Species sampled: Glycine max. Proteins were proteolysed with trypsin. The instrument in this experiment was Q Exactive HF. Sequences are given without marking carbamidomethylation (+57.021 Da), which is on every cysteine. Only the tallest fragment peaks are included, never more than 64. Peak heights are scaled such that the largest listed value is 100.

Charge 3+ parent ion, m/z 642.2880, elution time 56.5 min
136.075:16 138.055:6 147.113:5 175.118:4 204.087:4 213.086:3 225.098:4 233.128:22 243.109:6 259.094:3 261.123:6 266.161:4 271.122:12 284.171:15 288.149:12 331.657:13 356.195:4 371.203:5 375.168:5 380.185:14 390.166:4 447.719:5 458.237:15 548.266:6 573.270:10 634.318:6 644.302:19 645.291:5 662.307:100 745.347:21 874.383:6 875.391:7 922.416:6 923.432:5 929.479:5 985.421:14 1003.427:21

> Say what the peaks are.
662.307 → b5
233.128 → internal PY-CO
1003.427 → y9
745.347 → y7
644.302 → y6
136.075 → immonium Y
458.237 → y4
284.171 → y2
380.185 → b6++
985.421 → y9-H2O
331.657 → b5++
288.149 → b2
271.122 → b2-NH3
573.270 → y5
875.391 → y8 isotope
874.383 → y8
922.416 → b7
548.266 → b4
261.123 → internal PY
645.291 → b5-NH3
371.203 → y3
375.168 → internal PYN
147.113 → y1
266.161 → y2-H2O
390.166 → internal PYE
225.098 → internal SH
259.094 → internal EE

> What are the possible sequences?
MRPYNPYEETADSSHK
Estimated probability: 0.99